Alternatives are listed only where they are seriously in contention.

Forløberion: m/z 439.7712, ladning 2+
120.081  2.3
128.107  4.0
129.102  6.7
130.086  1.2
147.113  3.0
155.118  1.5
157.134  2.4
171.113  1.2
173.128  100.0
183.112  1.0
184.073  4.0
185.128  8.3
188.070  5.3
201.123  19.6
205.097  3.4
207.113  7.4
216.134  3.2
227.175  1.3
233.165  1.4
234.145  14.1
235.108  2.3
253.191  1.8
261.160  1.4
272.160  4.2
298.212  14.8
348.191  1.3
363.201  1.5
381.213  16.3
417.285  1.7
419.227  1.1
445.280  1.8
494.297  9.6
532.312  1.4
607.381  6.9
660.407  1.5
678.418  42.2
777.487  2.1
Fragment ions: 120.08 imm(F); 129.10 y1-H2O; 130.09 y1-NH3; 147.11 y1; 157.13 internal-AL-CO; 171.11 internal-VA; 173.13 a2; 183.11 b2-H2O; 185.13 internal-AL; 201.12 b2; 207.11 internal-FS-CO; 216.13 y2-H2O; 227.18 internal-LL; 233.17 internal-LF-CO; 234.15 y2; 235.11 internal-FS; 261.16 internal-LF; 272.16 b3; 298.21 internal-ALL; 348.19 internal-LFS; 363.20 y3-H2O; 381.21 y3; 445.28 internal-ALLF; 494.30 y4; 607.38 y5; 660.41 y6-H2O; 678.42 y6; 777.49 y7
Top hit: TVALLFSK, 99%
Modifications: none
Chemical formula: C42H71N9O11
Calculated mass: 877.5273 Da
Share of listed intensity explained: 92%
Bonds covered: 7 of 7
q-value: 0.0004
Neutral mass: 877.528 Da
Residues whose order the peaks leave open: none

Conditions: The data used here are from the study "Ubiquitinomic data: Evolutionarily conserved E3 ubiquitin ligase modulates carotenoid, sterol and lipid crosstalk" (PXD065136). This sample is of Phaffia rhodozyma origin. Sample conditions: strain: CBS 6938; material: cells; time: 12 h culture; extract: K-ε-GG ubiquitin remnant peptide enrichment. The digesting enzyme was trypsin. The mass spectrometer used was Q Exactive HF-X, with HCD as the fragmentation method.